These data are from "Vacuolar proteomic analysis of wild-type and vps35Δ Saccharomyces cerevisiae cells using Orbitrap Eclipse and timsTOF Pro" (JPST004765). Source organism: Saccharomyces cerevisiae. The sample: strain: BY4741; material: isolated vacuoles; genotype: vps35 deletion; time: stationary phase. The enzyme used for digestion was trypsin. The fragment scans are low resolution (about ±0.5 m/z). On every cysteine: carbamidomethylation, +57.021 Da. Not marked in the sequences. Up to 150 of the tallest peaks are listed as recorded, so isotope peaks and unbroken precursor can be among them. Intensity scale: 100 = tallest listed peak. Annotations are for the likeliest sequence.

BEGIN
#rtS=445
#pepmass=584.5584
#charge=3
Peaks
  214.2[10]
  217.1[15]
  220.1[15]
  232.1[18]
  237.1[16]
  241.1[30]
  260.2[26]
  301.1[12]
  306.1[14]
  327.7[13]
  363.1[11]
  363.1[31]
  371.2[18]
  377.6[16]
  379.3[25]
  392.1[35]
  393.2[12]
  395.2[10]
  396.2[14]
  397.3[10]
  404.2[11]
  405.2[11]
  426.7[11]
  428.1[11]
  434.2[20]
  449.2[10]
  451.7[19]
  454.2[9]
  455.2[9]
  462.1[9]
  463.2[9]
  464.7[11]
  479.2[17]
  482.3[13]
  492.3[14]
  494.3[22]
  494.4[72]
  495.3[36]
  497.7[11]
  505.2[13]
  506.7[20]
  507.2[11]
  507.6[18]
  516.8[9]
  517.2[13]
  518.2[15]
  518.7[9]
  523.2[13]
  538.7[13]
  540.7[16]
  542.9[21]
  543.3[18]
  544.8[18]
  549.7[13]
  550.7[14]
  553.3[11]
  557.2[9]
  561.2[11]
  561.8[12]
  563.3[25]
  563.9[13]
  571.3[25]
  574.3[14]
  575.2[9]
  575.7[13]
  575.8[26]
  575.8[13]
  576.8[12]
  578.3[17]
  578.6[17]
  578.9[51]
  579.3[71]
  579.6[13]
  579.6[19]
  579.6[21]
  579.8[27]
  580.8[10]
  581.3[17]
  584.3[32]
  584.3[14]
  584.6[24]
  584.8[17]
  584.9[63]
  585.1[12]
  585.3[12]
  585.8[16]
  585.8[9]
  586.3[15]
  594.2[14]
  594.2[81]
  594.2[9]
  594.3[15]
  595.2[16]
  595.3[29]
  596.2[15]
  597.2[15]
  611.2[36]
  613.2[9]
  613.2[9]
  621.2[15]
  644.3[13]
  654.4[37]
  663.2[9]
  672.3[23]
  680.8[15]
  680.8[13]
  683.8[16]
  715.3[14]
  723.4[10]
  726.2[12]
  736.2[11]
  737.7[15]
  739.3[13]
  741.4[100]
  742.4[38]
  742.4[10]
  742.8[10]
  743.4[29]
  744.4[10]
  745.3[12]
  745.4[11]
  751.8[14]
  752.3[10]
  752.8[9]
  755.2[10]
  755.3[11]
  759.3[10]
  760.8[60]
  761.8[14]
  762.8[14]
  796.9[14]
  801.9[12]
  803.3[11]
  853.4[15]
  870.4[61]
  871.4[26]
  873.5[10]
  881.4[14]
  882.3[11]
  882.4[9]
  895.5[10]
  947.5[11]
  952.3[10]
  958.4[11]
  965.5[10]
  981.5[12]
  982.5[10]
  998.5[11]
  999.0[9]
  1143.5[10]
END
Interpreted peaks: 741.4: y6, 594.2: b5, 494.4: y4, 870.4: y7, 760.8: y12^2+, 578.9: p-H2O^3+, 742.4: y6 M+1, 654.4: y5, 392.1: b3, 579.8: y9^2+, 871.4: y7 M+1, 260.2: y2, 379.3: y3-H2O, 232.1: b2, 479.2: b4, 680.8: y11^2+, 549.7: b9^2+, 393.2: b3 M+1, 998.5: y8, 736.2: b6-H2O, 803.3: b13^2+, 397.3: y3
Sequence: CACSDCQESCPHLK - 0.99
Chemical formula: C66H106N22O26S4; Theoretical neutral mass: 1750.6531 Da; Mass error: +0.1 ppm; Explained intensity: 28%; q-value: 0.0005